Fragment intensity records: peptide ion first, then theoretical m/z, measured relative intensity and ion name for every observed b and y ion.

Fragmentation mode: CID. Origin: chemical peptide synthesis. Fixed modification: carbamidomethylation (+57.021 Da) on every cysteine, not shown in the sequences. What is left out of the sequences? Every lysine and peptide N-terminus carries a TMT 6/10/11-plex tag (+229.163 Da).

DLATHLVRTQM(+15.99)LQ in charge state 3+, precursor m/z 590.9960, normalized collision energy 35
<peaks>
1004.556 = 0.07 y8
891.472 = 0.15 y7
812.956 = 1.00 b12^2+
792.403 = 0.07 y6
767.425 = 0.05 b5
756.414 = 0.83 b11^2+
713.895 = 0.03 y12^2+
682.896 = 0.37 b10^2+
630.366 = 0.17 b4
618.867 = 0.03 b9^2+
571.311 = 0.13 y9^2+
568.343 = 0.23 b8^2+
529.318 = 0.05 b3
490.292 = 0.17 b7^2+
440.758 = 0.43 b6^2+
407.196 = 0.02 y3
384.216 = 0.42 b5^2+
345.197 = 0.05 b1
260.160 = 0.03 y2
</peaks>

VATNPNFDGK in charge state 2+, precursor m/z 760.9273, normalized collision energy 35
<peaks>
1192.616 = 0.29 y9
1145.579 = 0.02 b9
1121.579 = 0.15 y8
1088.557 = 0.92 b8
1020.531 = 0.15 y7
973.530 = 0.05 b7
906.488 = 0.59 y6
826.462 = 0.06 b6
809.435 = 0.06 y5
712.419 = 0.04 b5
695.393 = 0.06 y4
615.366 = 0.45 b4
596.812 = 0.09 y9^2+
548.324 = 0.07 y3
501.323 = 0.12 b3
453.748 = 0.01 y6^2+
433.297 = 1.00 y2
400.276 = 0.15 b2
376.276 = 0.03 y1
329.239 = 0.17 b1
</peaks>

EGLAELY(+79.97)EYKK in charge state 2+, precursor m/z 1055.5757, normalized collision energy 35
<peaks>
1751.938 = 0.27 y10
1734.876 = 0.38 b10
1694.917 = 0.06 y9
1581.833 = 0.35 y8
1510.796 = 0.05 y7
1381.753 = 0.53 y6
1377.618 = 0.24 b9
1268.669 = 0.37 y5
1214.554 = 0.44 b8
1085.512 = 0.20 b7
1025.640 = 0.41 y4
896.597 = 0.73 y3
876.473 = 1.00 y10^2+
867.941 = 0.54 b10^2+
847.962 = 0.04 y9^2+
842.482 = 0.58 b6
791.420 = 0.14 y8^2+
733.534 = 0.38 y2
729.398 = 0.92 b5
691.380 = 0.10 y6^2+
600.355 = 0.51 b4
529.318 = 0.55 b3
416.234 = 0.27 b2
376.276 = 0.36 y1
359.213 = 0.22 b1
</peaks>

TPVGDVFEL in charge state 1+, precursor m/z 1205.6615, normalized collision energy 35
<peaks>
1074.567 = 0.72 b8
945.524 = 0.35 b7
875.451 = 0.41 y8
798.456 = 0.34 b6
699.387 = 1.00 b5
584.361 = 0.04 b4
527.339 = 0.09 b3
</peaks>

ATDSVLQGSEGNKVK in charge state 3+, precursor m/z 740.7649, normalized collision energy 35
<peaks>
1517.905 = 0.04 y10
1404.821 = 0.04 y9
1388.686 = 0.05 b12
1276.763 = 0.16 y8
1219.741 = 0.05 y7
1217.621 = 0.16 b10
1132.709 = 0.05 y6
1088.578 = 0.05 b9
1003.666 = 0.18 y5
1001.547 = 0.07 b8
960.544 = 0.25 y14^2+
946.645 = 0.07 y4
944.525 = 0.21 b7
923.010 = 0.25 b14^2+
910.020 = 0.18 y13^2+
873.475 = 0.29 b13^2+
852.506 = 0.91 y12^2+
832.602 = 0.07 y3
816.466 = 0.30 b6
808.990 = 0.05 y11^2+
759.456 = 0.25 y10^2+
703.382 = 0.64 b5
702.914 = 0.04 y9^2+
638.885 = 0.50 y8^2+
610.374 = 0.09 y7^2+
604.314 = 0.18 b4
566.858 = 0.12 y6^2+
517.282 = 1.00 b3
502.337 = 0.57 y5^2+
475.344 = 0.21 y2
473.826 = 0.09 y4^2+
416.805 = 0.07 y3^2+
402.255 = 0.07 b2
376.276 = 0.39 y1
301.207 = 0.11 b1
</peaks>